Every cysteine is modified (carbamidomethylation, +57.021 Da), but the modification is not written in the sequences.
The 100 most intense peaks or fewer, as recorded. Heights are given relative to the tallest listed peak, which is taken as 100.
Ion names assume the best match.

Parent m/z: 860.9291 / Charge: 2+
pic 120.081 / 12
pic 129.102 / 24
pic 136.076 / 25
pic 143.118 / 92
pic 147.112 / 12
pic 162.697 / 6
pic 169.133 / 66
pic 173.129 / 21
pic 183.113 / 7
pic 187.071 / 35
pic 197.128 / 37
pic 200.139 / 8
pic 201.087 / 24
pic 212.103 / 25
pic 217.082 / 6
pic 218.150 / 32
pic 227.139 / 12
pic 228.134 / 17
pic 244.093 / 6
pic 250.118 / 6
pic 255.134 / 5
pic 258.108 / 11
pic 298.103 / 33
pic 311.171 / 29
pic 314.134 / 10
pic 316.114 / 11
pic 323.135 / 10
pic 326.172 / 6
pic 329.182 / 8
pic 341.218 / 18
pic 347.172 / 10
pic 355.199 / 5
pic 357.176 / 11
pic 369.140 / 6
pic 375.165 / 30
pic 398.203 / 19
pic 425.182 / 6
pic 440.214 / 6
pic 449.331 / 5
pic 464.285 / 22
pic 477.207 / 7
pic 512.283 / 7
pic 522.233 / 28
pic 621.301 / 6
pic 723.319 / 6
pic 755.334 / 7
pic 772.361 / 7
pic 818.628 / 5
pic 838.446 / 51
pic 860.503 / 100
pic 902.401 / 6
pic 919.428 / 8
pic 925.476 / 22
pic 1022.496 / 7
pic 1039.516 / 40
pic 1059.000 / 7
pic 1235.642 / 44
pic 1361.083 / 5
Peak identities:
mz,ion
120.081,Imm-F
129.102,y1-H2O
136.076,Imm-Y
143.118,a2
147.112,y1
200.139,y2-H2O
218.150,y2
298.103,int EGE-H2O
311.171,int PVN
316.114,int EGE
326.172,int EPV
329.182,a4
357.176,b4
375.165,int PNY
398.203,int PVNS
425.182,int NYF
440.214,int EPVN
464.285,y4
522.233,int PNYF
621.301,int PNYFV
838.446,y7
925.476,y8
1022.496,y9-NH3
1039.516,y9
1235.642,y11
First choice: AVEGEPVNSPNYFVAK (confidence 0.98)
Modifications: none; Elemental formula: C78H117N19O25; Backbone bonds with an ion: 8 of 15; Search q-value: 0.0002; From protein: Cytochrome b-c1 complex subunit 1, mitochondrial (COR1, P07256); Location: 264-279; Observed mass: 1719.844 Da

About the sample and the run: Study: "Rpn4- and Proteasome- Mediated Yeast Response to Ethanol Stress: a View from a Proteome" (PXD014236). The sample was obtained from Saccharomyces cerevisiae. Recorded for this sample: medium: YPD. Cleavage enzyme: trypsin. Data were collected on Q Exactive HF.